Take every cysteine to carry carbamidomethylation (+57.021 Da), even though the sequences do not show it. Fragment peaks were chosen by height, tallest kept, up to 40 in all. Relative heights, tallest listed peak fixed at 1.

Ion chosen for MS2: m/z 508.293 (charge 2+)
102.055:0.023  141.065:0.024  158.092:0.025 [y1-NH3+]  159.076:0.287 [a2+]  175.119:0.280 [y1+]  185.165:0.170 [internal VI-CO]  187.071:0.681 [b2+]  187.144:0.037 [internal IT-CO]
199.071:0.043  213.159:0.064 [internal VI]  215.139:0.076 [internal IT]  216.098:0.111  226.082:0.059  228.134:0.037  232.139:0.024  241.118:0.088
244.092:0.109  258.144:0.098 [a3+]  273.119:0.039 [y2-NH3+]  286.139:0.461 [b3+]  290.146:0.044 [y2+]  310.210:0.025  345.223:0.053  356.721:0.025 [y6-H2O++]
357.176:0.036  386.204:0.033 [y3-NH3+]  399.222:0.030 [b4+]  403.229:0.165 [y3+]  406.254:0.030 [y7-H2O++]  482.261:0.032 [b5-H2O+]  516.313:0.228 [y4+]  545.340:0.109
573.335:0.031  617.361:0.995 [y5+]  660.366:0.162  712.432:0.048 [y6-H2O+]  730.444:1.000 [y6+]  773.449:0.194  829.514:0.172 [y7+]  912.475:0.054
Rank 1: DAVITLIDR
Match probability: 0.99
Formula: C44H78N12O15; Intensity explained: 81%; Bond coverage: 7 of 8; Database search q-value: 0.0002; Taxon: Marchantia polymorpha; Stretches of unproven order: D1-A2
Looks chimeric with: NELDSILGR (2+, m/z 508.77): y2+ 232.139, b2+ 244.092, y3+ 345.223, b3+ 357.176, y5+ 545.340, y6+ 660.366, y7+ 773.449

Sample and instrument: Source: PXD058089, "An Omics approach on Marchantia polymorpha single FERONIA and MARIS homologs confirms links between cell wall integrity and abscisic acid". Species sampled: Marchantia polymorpha. Sample conditions: run type: fraction series; material: thallus with rhizoids; pooled conditions: Tak-1, Tak-2, Mpfer-1, Mpmri-1; extract: strong cation exchange fractionation; fraction: SCX fraction 6. The protease here was trypsin. Instrument and fragmentation method: Q Exactive Plus, HCD.